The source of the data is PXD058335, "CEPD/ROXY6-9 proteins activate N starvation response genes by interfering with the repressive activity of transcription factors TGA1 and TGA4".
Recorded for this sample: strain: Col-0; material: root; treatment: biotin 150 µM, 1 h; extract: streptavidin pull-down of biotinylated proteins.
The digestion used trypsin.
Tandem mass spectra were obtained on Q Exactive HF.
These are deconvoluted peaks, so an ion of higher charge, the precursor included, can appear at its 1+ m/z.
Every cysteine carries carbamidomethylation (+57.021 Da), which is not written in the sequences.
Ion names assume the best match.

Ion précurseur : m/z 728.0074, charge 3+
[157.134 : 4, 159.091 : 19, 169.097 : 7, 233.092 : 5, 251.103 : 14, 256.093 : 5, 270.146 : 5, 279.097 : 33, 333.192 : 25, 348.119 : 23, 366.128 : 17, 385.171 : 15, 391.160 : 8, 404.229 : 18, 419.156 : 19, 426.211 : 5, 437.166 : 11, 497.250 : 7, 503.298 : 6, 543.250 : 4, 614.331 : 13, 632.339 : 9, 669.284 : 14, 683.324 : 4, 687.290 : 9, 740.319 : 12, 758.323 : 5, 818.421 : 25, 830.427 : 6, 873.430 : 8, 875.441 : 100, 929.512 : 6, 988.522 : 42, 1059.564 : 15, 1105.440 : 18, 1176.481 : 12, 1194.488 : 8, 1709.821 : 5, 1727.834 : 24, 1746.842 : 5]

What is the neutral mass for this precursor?
2181.000 Da, i.e. (m/z − 1.00728) × 3.

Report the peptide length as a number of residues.
21 residues in total.

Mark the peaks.
y2 +WK 333.192 | y3 +A 404.229 | y4 +V 503.298 | y5 +T(+27.99) 632.339 | y6 +W 818.421 | y7 +G 875.441 | y8 +L 988.522 | y9 +A 1059.564 | y17^2+ 873.430 | b2 +YD 279.097 | b3 +S 366.128 | b4 +A 437.166 | b13 1194.488 | y5-18 614.331 | y17-18 1727.834 | b3-18 348.119 | b4-18 419.156 | b12-18 1105.440 | b13-18 1176.481 | a2 251.103 | internal AP 169.097 | internal PAT 270.146 | internal PATD 385.171 | imm. W 159.091

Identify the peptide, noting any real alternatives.
YDSAPATDGSGTALGWT(+27.99)VAWK
Confidence: strong

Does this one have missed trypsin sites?
Missed sites: 0.

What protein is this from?
Streptavidin (P22629, Streptomyces avidinii), residues 84 to 104.